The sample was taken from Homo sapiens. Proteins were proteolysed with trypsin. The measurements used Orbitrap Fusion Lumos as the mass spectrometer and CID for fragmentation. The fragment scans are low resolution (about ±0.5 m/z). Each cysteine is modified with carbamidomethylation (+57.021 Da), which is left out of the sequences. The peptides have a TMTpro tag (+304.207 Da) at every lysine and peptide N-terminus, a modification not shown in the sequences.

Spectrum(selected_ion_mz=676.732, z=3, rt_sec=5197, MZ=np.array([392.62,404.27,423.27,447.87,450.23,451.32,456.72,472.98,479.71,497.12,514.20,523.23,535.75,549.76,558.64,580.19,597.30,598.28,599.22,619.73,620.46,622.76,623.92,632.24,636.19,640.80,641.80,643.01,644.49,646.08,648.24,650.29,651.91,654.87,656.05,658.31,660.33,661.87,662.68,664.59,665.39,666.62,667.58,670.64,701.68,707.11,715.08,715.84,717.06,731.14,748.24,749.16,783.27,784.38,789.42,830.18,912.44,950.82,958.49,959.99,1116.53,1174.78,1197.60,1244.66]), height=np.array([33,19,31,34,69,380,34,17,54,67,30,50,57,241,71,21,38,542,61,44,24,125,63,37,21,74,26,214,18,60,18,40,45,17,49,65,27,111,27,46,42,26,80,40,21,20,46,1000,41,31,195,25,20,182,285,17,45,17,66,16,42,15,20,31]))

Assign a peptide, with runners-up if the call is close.
* VSGSLPISAQWFK - almost certain

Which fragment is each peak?
392.62,y3^2
423.27,b6^2
451.32,y1
456.72,y4^2
479.71,b7^2
523.23,b8^2
535.75,y6^2
549.76,b9-H2O^2
598.28,y2
599.22,y2 13C
622.76,b10^2
640.80,y8^2
715.84,b11^2
748.24,b5
749.16,b5 13C
784.38,y3
789.42,b12^2
912.44,y4
958.49,b7
1116.53,b9
1244.66,b10

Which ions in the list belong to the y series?
y1, y2, y3, y4, y6 and y8.

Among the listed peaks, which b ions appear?
b5, b6, b7, b8, b9, b10, b11 and b12.